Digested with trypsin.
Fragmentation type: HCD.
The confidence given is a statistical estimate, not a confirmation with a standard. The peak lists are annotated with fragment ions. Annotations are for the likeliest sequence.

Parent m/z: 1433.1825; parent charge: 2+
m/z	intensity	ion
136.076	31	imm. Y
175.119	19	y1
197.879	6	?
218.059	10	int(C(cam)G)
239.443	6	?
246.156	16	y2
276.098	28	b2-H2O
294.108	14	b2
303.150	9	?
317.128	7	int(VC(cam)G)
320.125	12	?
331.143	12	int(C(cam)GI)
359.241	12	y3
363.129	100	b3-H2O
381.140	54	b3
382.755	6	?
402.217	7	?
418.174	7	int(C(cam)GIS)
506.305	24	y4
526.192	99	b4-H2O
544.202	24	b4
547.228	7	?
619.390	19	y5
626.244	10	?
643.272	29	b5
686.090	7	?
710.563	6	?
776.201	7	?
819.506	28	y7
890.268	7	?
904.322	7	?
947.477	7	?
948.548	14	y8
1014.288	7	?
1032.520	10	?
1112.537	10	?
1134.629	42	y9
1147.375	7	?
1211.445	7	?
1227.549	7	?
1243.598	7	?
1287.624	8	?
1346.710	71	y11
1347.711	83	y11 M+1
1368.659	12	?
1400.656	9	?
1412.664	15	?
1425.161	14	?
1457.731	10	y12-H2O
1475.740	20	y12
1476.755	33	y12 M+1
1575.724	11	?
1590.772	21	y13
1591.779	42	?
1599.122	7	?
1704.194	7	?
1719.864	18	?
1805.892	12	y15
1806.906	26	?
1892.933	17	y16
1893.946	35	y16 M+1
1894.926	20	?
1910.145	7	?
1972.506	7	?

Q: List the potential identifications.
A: (carb)-SYSYVC(cam)GISSKDEPDWESLIFLAR (confidence 0.99)

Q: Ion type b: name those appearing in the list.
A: b2, b3, b4 and b5.

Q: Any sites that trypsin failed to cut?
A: 1: after K11.